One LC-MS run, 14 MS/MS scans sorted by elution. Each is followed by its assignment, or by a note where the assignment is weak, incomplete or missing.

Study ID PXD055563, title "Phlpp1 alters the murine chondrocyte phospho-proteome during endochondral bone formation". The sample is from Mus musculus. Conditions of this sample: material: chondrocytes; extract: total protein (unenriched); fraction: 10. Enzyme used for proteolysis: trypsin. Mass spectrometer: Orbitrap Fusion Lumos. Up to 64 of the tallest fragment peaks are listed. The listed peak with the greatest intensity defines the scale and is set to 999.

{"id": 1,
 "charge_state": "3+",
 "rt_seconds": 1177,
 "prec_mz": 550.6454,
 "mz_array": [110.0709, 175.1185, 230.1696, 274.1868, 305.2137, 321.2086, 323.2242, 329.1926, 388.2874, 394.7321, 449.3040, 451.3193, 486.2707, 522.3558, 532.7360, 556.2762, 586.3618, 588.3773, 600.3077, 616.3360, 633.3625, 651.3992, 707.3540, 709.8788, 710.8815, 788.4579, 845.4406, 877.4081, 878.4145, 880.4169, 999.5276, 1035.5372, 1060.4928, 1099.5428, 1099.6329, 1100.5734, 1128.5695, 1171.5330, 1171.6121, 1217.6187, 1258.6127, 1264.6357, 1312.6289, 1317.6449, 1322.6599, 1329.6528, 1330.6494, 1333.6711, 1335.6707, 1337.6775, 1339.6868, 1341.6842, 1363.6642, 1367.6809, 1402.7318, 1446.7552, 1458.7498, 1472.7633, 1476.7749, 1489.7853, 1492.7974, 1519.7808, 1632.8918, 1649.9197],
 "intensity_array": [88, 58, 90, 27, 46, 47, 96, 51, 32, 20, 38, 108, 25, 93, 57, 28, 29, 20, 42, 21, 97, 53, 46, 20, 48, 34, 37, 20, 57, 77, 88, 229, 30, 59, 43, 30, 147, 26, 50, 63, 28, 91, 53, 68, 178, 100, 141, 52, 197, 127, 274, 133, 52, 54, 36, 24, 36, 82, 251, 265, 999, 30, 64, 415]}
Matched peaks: 451.3193 (y1), 522.3558 (y2), 651.3992 (y3), 788.4579 (y4), 394.7321 (y4++), 633.3625 (b3), 999.5276 (b6), 1128.5695 (b7), 600.3077 (b8++), 616.3360 (b3-NH3), 845.4406 (b5-NH3), 556.2762 (b7-NH3++), 1100.5734 (a7), 1649.9197 (parent), 110.0709 (H immonium), 305.2137 (tag ion)
Rank 1: [TMTpro]-GRDQTHEAK[TMTpro] (90%)
Organism: Mus musculus | Order not shown by the fragments: G1-D3, Q4-T5

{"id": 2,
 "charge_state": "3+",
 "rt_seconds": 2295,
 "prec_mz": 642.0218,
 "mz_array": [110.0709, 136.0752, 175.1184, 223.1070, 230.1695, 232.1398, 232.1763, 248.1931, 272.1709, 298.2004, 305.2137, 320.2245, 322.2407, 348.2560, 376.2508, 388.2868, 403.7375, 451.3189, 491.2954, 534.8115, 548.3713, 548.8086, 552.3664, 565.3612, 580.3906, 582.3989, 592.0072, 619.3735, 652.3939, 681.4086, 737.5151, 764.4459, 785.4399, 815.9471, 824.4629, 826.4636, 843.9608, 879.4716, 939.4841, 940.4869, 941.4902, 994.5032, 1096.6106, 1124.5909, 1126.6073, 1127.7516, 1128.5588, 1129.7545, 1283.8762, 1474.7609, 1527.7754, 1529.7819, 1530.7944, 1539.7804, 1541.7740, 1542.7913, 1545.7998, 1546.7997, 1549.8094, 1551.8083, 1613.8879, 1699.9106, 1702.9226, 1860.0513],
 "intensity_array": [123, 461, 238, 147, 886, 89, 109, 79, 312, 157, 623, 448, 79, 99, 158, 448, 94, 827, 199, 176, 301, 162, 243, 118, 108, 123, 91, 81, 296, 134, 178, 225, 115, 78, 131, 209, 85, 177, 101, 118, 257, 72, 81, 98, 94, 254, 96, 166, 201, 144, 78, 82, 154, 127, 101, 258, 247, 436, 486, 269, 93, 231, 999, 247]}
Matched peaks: 451.3189 (y1), 552.3664 (y2), 681.4086 (y3), 737.5151 (b1), 491.2954 (b3++), 1096.6106 (b4), 548.8086 (b4++), 764.4459 (y4-CH4SO), 879.4716 (y5-CH4SO), 994.5032 (y6-CH4SO), 305.2137 (tag ion)
Rank 1: [TMTpro]-K[TMTpro]EDDM[Oxidation]ETK[TMTpro] (90%)
Organism: Mus musculus | Order not shown by the fragments: E2-D3

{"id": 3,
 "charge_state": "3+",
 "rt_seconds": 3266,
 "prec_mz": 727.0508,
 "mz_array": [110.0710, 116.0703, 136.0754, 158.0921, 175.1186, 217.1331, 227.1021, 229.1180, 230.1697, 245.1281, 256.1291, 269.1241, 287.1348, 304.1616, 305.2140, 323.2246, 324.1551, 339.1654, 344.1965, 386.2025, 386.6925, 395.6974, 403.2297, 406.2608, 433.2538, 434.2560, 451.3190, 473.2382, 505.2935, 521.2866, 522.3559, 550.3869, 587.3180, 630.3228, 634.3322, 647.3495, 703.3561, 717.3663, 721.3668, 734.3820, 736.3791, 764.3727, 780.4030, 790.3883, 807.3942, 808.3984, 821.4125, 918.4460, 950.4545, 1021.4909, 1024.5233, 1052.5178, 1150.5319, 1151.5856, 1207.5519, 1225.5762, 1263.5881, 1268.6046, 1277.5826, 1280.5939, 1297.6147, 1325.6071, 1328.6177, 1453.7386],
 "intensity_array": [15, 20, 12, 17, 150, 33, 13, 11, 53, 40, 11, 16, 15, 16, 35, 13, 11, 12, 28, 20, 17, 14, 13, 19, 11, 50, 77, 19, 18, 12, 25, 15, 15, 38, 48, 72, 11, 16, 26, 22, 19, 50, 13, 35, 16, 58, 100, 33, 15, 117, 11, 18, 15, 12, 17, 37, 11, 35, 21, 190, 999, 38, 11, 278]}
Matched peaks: 451.3190 (y1), 550.3869 (y2), 434.2560 (y5++), 521.2866 (b2), 764.3727 (b4), 918.4460 (b6), 821.4125 (y13-NH3++), 736.3791 (a4), 721.3668 (parent-NH3+++), 305.2140 (tag ion)
Rank 1: [TMTpro]-SENEPGPPEAESTVK[TMTpro] (90%)
Organism: Mus musculus | Order not shown by the fragments: S1-E2, N3-E4, P5-G6, P7-A10, E11-T13

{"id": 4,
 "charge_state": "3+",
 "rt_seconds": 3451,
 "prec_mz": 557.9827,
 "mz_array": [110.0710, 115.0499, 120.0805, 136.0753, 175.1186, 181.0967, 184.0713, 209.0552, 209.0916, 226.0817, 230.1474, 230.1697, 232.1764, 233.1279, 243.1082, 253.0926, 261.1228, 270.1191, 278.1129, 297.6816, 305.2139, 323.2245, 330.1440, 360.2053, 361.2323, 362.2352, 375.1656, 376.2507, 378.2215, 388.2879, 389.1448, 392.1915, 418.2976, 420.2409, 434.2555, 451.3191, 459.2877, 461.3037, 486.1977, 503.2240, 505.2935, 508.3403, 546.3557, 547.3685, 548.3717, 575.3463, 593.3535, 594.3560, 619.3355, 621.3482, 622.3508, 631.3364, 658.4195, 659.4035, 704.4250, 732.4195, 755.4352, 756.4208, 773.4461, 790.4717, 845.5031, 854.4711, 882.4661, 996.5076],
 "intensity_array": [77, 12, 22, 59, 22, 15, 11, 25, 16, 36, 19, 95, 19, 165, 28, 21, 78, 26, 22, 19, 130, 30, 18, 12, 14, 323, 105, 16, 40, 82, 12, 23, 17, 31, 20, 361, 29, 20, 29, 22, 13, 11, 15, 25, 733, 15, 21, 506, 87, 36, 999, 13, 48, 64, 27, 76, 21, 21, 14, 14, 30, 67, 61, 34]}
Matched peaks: 451.3191 (y1), 548.3717 (y2), 790.4717 (y4), 362.2352 (b1), 459.2877 (b2), 622.3508 (b3), 882.4661 (b5), 996.5076 (b6), 658.4195 (y3-H2O), 659.4035 (y3-NH3), 773.4461 (y4-NH3), 594.3560 (a3), 854.4711 (a5), 233.1279 (internal PY-CO), 243.1082 (internal NQ), 261.1228 (internal PY), 278.1129 (internal YN), 375.1656 (internal PYN), 503.2240 (internal PYNQ), 136.0753 (Y immonium), 305.2139 (tag ion)
Rank 1: [TMTpro]-GPYPYNQPK[TMTpro] (99%)
Organism: Mus musculus | Order not shown by the fragments: P4-Y5

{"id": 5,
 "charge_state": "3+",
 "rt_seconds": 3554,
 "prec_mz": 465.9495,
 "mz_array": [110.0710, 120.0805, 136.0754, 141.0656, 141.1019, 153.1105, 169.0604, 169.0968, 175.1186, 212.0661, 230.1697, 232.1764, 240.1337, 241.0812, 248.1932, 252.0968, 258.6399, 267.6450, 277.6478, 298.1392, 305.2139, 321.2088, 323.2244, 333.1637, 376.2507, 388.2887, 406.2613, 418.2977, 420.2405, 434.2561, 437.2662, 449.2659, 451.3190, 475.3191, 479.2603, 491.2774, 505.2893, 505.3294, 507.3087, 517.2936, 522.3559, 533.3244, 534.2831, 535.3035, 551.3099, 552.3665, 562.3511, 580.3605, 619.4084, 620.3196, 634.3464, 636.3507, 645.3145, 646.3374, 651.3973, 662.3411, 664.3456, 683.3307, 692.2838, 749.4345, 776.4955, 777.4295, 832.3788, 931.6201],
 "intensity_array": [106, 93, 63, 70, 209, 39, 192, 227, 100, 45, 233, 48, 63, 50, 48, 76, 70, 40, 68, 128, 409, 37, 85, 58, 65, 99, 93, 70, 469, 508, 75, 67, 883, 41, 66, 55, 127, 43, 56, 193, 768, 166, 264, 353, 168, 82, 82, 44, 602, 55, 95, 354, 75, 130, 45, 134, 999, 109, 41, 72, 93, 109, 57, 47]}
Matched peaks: 451.3190 (y1), 522.3559 (y2), 619.4084 (y3), 434.2561 (b1), 535.3035 (b2), 664.3456 (b3), 777.4295 (b4), 505.3294 (y2-NH3), 517.2936 (b2-H2O), 646.3374 (b3-H2O), 406.2613 (a1), 507.3087 (a2), 636.3507 (a3), 749.4345 (a4), 141.1019 (internal PA-CO), 169.0968 (internal PA), 305.2139 (tag ion)
Rank 1: [TMTpro]-ETELPAK[TMTpro] (98%)
Organism: Mus musculus | Order not shown by the fragments: none

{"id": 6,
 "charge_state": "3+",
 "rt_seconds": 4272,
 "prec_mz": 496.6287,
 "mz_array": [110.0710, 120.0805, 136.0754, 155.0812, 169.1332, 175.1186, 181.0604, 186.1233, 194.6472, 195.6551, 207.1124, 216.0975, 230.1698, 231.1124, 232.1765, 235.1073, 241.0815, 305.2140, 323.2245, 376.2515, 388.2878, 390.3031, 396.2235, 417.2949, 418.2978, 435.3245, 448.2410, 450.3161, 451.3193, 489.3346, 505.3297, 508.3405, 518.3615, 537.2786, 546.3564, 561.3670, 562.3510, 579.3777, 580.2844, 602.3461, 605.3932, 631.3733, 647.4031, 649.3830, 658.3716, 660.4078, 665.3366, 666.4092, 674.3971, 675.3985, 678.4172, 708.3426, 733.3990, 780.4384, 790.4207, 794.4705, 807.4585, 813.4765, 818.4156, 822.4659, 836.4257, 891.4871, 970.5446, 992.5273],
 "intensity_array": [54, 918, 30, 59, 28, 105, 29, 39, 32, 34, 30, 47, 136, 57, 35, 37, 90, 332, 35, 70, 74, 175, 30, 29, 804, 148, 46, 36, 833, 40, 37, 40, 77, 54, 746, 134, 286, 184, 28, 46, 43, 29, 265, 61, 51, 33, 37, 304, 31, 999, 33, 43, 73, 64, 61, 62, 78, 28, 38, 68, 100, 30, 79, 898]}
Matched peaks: 451.3193 (y1), 579.3777 (y2), 666.4092 (y3), 813.4765 (y4), 418.2978 (b1), 546.3564 (b2), 675.3985 (b3), 822.4659 (b4), 561.3670 (y2-H2O), 562.3510 (y2-NH3), 649.3830 (y3-NH3), 658.3716 (b3-NH3), 891.4871 (b5-H2O), 390.3031 (a1), 518.3615 (a2), 647.4031 (a3), 794.4705 (a4), 207.1124 (internal FS-CO), 216.0975 (internal SQ), 235.1073 (internal FS), 120.0805 (F immonium), 305.2140 (tag ion)
Rank 1: [TMTpro]-LQEFSQK[TMTpro] (99%)
Organism: Mus musculus | Order not shown by the fragments: none

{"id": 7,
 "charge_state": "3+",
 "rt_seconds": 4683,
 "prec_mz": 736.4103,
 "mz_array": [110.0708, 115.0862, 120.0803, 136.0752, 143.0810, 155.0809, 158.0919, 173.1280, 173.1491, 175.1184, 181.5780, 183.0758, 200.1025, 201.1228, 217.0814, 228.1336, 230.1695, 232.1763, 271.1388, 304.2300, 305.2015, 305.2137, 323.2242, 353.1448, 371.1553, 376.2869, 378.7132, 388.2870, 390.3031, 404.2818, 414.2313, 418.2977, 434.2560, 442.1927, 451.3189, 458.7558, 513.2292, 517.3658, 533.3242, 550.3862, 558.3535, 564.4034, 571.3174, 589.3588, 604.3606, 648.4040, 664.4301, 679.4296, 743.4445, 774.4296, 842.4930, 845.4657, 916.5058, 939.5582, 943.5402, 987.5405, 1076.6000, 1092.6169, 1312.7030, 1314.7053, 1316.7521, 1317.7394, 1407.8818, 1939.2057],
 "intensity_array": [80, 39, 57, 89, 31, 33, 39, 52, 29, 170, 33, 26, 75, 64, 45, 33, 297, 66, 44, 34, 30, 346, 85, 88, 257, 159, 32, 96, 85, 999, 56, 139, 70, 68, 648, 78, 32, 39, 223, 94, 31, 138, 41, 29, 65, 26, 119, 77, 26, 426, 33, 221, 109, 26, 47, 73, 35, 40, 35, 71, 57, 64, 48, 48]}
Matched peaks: 451.3189 (y1), 550.3862 (y2), 664.4301 (y3), 1092.6169 (y7), 404.2818 (b1), 558.3535 (b3), 774.4296 (b5), 845.4657 (b6), 916.5058 (b7), 987.5405 (b8), 376.2869 (a1), 115.0862 (internal AA-CO), 143.0810 (internal AA), 155.0809 (internal PG), 200.1025 (internal AQ), 217.0814 (internal TD), 228.1336 (internal LN), 271.1388 (internal AAQ), 371.1553 (internal PGTD), 442.1927 (internal PGTDA), 513.2292 (internal PGTDAA), 305.2137 (tag ion)
Rank 1: [TMTpro]-VPGTDAAAQAEDLNVK[TMTpro] (99%)
Organism: Mus musculus | Order not shown by the fragments: P2-G3, T4-D5, A10-L13

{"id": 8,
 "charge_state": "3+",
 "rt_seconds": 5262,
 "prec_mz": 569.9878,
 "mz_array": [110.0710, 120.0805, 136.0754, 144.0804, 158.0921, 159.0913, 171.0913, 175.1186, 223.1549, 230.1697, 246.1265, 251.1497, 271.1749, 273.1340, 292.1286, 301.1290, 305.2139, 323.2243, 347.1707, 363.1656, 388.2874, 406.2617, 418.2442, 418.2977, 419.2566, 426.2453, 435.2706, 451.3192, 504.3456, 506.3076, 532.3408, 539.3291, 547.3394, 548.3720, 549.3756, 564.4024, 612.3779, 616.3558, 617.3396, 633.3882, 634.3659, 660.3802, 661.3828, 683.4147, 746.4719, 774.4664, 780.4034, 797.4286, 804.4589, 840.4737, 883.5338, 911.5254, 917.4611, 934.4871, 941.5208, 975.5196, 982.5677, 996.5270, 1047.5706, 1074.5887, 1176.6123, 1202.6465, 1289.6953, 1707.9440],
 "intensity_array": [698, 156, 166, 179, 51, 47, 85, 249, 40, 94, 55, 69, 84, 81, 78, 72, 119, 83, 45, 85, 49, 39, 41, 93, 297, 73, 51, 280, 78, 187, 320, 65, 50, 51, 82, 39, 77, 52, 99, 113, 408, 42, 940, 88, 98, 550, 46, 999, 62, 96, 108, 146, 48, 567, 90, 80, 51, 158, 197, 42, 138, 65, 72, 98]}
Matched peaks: 175.1186 (y1), 435.2706 (y3), 506.3076 (y4), 634.3659 (y5), 797.4286 (y6), 934.4871 (y7), 1047.5706 (y8), 1176.6123 (y9), 1289.6953 (y10), 419.2566 (b1), 532.3408 (b2), 661.3828 (b3), 774.4664 (b4), 911.5254 (b5), 1074.5887 (b6), 1202.6465 (b7), 158.0921 (y1-NH3), 271.1749 (y2-NH3), 418.2442 (y3-NH3), 617.3396 (y5-NH3), 780.4034 (y6-NH3), 917.4611 (y7-NH3), 504.3456 (a2), 633.3882 (a3), 746.4719 (a4), 883.5338 (a5), 1707.9440 (parent), 223.1549 (internal LH-CO), 251.1497 (internal LH), 273.1340 (internal HY-CO), 292.1286 (internal YQ), 301.1290 (internal HY), 347.1707 (internal QAF), 363.1656 (internal YQA), 110.0710 (H immonium), 120.0805 (F immonium), 136.0754 (Y immonium), 305.2139 (tag ion)
Rank 1: [TMTpro]-NLELHYQAFLR (99%)
Organism: Mus musculus | Order not shown by the fragments: F9-L10

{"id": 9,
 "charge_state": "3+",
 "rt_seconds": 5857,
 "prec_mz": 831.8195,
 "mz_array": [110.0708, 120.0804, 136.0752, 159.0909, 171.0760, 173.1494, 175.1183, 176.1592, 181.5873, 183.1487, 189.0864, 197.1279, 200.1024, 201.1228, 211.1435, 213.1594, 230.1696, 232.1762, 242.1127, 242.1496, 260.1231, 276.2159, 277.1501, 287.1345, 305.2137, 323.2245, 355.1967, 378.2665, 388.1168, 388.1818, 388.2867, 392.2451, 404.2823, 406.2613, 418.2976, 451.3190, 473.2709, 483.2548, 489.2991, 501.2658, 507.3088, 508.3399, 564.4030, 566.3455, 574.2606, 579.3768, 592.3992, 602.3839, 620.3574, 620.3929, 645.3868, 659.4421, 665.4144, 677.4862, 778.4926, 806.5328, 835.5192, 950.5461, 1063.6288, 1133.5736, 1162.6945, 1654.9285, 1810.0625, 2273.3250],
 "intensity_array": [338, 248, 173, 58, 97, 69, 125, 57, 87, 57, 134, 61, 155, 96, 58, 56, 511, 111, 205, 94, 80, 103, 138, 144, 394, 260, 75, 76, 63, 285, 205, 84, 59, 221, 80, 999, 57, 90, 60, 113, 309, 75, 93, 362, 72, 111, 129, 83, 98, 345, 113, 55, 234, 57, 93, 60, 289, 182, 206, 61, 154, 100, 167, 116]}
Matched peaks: 451.3190 (y1), 564.4030 (y2), 677.4862 (y3), 806.5328 (y4), 406.2613 (b1), 507.3088 (b2), 620.3929 (b3), 1810.0625 (y10-CH4SO), 489.2991 (b2-H2O), 602.3839 (b3-H2O), 378.2665 (a1), 592.3992 (a3), 120.0804 (F immonium), 305.2137 (tag ion)
Rank 1: [TMTpro]-TTLPM[Oxidation]FDK[TMTpro]EELLK[TMTpro] (99%)
Organism: Mus musculus | Order not shown by the fragments: P4-E9

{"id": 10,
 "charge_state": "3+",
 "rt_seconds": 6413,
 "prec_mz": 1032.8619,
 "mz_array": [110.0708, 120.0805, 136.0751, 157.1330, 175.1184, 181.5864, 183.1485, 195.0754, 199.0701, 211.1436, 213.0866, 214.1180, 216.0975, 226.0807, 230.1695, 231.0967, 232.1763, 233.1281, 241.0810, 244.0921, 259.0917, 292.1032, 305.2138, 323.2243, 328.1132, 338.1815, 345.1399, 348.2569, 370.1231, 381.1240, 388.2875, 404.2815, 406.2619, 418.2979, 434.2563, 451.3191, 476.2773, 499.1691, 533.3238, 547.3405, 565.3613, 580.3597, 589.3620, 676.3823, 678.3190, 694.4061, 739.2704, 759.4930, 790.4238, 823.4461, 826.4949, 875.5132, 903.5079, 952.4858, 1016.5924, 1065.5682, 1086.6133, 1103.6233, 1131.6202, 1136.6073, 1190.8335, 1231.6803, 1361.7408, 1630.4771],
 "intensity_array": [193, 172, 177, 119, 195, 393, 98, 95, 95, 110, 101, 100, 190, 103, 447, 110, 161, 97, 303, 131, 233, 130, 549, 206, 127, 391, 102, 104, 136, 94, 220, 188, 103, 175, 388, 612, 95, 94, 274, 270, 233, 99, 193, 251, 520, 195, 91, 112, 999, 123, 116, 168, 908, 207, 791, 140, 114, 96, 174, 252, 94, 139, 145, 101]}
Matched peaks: 451.3191 (y1), 565.3613 (y2), 694.4061 (y3), 823.4461 (y4), 952.4858 (y5), 1065.5682 (y6), 1136.6073 (y7), 434.2563 (b1), 547.3405 (b2), 676.3823 (b3), 790.4238 (b4), 903.5079 (b5), 1016.5924 (b6), 1103.6233 (b7), 1231.6803 (b8), 406.2619 (a1), 875.5132 (a5), 214.1180 (internal NV), 216.0975 (internal SQ), 226.0807 (internal EN-H2O), 231.0967 (internal EE-CO), 241.0810 (internal EE-H2O), 244.0921 (internal EN), 259.0917 (internal EE), 345.1399 (internal SQE), 305.2138 (tag ion)
Rank 1: [TMTpro]-ELENLLSQEEEENVALEEENK[TMTpro] (99%)
Organism: Mus musculus | Order not shown by the fragments: E9-V14

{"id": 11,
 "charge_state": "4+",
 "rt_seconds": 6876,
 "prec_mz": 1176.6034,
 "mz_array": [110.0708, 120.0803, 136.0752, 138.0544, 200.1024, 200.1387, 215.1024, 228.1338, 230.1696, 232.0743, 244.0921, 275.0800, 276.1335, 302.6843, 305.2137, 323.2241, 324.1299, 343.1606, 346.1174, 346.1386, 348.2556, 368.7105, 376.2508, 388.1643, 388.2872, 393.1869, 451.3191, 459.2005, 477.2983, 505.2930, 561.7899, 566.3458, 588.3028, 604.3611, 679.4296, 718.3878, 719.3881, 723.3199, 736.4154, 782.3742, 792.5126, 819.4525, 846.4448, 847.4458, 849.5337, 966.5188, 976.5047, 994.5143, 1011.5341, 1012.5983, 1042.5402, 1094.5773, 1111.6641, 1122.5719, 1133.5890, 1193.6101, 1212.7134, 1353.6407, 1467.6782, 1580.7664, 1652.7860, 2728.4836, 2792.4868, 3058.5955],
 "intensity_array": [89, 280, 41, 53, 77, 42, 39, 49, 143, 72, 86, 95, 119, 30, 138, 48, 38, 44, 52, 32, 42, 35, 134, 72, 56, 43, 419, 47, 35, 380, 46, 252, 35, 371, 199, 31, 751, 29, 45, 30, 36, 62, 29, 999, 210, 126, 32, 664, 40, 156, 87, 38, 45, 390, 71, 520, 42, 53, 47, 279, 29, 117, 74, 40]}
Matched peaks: 451.3191 (y1), 566.3458 (y2), 679.4296 (y3), 792.5126 (y4), 849.5337 (y5), 1012.5983 (y6), 1111.6641 (y7), 1212.7134 (y8), 376.2508 (b1), 505.2930 (b2), 604.3611 (b3), 719.3881 (b4), 847.4458 (b5), 994.5143 (b6), 1122.5719 (b7), 1193.6101 (b8), 1353.6407 (b9), 1467.6782 (b10), 1580.7664 (b11), 976.5047 (b6-H2O), 348.2556 (a1), 477.2983 (a2), 819.4525 (a5), 966.5188 (a6), 1094.5773 (a7), 200.1024 (internal QA), 200.1387 (internal NL-CO), 215.1024 (internal VD), 228.1338 (internal NL), 232.0743 (internal AC[Carbamidomethyl]), 244.0921 (internal DQ), 275.0800 (internal C[Carbamidomethyl]N), 276.1335 (internal QF), 343.1606 (internal VDQ), 346.1174 (internal AC[Carbamidomethyl]N), 388.1643 (internal C[Carbamidomethyl]NL), 393.1869 (internal PSHA), 459.2005 (internal AC[Carbamidomethyl]NL), 110.0708 (H immonium), 120.0803 (F immonium), 136.0752 (Y immonium), 305.2137 (tag ion)
Rank 1: [TMTpro]-AEVDQFQAC[Carbamidomethyl]NLAQMPSHAVM[Oxidation]VRPDTNIFTVYGLLDK[TMTpro] (50%) or [TMTpro]-AEVDQFQAC[Carbamidomethyl]NLAQM[Oxidation]PSHAVMVRPDTNIFTVYGLLDK[TMTpro] (50%)
Organism: Mus musculus

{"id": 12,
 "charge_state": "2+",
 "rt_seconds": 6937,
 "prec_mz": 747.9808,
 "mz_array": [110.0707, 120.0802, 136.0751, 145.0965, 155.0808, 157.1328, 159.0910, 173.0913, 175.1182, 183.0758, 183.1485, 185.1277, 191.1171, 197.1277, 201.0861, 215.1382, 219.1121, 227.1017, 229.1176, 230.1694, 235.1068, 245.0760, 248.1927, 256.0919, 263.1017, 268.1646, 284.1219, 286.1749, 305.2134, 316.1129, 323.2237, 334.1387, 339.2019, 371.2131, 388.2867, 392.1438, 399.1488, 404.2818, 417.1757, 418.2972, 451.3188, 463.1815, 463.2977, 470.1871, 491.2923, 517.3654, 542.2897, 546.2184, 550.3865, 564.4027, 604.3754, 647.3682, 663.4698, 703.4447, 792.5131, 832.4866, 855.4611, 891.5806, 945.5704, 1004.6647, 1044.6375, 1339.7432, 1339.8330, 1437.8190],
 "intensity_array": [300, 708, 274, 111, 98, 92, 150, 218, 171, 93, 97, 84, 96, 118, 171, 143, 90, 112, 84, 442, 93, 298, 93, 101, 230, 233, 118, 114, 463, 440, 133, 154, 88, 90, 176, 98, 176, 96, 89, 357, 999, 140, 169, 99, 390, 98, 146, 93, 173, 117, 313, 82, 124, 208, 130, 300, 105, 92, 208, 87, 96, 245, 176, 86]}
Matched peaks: 451.3188 (y1), 550.3865 (y2), 663.4698 (y3), 792.5131 (y4), 891.5806 (y5), 1004.6647 (y6), 491.2923 (b1), 604.3754 (b2), 703.4447 (b3), 832.4866 (b4), 945.5704 (b5), 1044.6375 (b6), 463.2977 (a1), 159.0910 (W immonium), 305.2134 (tag ion)
Rank 1: [TMTpro]-WLVELVK[TMTpro] (99%)
Organism: Mus musculus | Order not shown by the fragments: none

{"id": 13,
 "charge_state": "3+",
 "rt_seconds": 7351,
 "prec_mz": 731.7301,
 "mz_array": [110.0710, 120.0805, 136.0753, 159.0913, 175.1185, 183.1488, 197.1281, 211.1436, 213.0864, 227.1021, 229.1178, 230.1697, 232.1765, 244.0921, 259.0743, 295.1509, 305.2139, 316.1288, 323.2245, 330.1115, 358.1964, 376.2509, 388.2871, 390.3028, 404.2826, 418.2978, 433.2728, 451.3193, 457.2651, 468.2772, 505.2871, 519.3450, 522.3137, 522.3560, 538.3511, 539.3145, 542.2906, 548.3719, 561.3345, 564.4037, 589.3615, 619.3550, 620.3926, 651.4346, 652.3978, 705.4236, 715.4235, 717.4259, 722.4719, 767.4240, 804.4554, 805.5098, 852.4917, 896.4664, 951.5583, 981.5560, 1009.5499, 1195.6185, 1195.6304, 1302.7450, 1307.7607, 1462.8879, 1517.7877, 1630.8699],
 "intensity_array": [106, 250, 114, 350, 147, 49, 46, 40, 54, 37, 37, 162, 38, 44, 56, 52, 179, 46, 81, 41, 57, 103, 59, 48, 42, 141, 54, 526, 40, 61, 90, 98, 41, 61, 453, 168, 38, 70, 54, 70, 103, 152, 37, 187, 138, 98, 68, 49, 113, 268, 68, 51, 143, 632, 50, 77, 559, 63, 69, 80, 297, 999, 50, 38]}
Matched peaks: 451.3193 (y1), 538.3511 (y2), 651.4346 (y3), 722.4719 (y4), 376.2509 (b1), 539.3145 (b2), 652.3978 (b3), 767.4240 (b4), 896.4664 (b5), 1009.5499 (b6), 1195.6304 (b7), 805.5098 (y5-CH4SO), 981.5560 (a6), 229.1178 (internal ID), 316.1288 (internal WE), 136.0753 (Y immonium), 159.0913 (W immonium), 305.2139 (tag ion)
Rank 1: [TMTpro]-AYIDELWEM[Oxidation]ALSK[TMTpro] (99%)
Organism: Mus musculus | Order not shown by the fragments: E8-M9

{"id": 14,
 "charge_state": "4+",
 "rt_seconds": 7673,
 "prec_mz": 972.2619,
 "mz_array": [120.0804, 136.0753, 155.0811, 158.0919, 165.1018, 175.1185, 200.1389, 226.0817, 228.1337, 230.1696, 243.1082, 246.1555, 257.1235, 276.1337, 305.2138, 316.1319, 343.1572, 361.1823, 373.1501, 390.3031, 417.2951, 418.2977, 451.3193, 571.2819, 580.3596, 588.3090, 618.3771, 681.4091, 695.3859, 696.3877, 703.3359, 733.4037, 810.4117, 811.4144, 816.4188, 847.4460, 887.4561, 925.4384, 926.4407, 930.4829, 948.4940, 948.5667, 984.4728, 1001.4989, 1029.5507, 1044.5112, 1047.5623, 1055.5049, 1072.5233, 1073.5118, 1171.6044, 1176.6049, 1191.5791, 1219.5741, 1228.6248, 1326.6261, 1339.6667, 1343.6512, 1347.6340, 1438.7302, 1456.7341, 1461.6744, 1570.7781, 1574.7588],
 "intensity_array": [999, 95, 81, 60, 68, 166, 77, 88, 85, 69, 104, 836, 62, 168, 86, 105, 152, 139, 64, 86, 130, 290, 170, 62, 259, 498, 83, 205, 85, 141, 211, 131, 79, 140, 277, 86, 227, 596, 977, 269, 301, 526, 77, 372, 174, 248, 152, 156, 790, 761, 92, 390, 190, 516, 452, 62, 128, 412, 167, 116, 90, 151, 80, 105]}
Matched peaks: 451.3193 (y1), 580.3596 (y2), 681.4091 (y3), 948.5667 (y6), 618.3771 (b3), 733.4037 (b4), 847.4460 (b5), 948.4940 (b6), 1047.5623 (b7), 1176.6049 (b8), 1339.6667 (b9), 1438.7302 (b10), 930.4829 (b6-H2O), 1029.5507 (b7-H2O), 316.1319 (internal PAM[Oxidation]), 120.0804 (F immonium), 136.0753 (Y immonium), 305.2138 (tag ion)
Rank 1: [TMTpro]-EALDNTVEYVAQNTPAM[Oxidation]WLVGPFAPGITEK[TMTpro] (90%)
Organism: Mus musculus | Order not shown by the fragments: E1-L3, A11-A24, P25-I27